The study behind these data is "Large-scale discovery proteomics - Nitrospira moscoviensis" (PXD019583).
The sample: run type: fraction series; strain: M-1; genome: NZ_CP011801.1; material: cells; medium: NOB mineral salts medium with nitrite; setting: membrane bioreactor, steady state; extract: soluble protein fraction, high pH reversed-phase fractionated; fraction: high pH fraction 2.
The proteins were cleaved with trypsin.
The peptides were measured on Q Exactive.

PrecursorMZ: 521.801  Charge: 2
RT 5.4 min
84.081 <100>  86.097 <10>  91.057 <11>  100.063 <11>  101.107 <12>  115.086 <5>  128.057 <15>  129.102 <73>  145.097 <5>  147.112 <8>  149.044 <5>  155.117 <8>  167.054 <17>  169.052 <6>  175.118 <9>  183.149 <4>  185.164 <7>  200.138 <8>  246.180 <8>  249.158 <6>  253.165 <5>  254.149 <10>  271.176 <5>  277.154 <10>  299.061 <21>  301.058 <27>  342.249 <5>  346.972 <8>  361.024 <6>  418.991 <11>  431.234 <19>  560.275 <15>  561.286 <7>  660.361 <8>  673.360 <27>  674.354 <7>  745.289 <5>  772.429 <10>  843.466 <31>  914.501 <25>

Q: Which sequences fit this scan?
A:
* KAAVIEGAQR (very strong, 99%)

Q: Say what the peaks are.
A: {"84.08": "imm K-NH3", "843.47": "y8", "673.36": "y6", "914.50": "y9", "431.23": "y4", "560.28": "y5", "101.11": "a1", "254.15": "b3-NH3", "772.43": "y7", "86.10": "imm L/I", "175.12": "y1", "200.14": "b2", "271.18": "b3", "253.17": "b3-H2O"}

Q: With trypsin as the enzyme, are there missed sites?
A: 1, located after K1.

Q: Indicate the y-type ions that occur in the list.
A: y1, y4, y5, y6, y7, y8 and y9.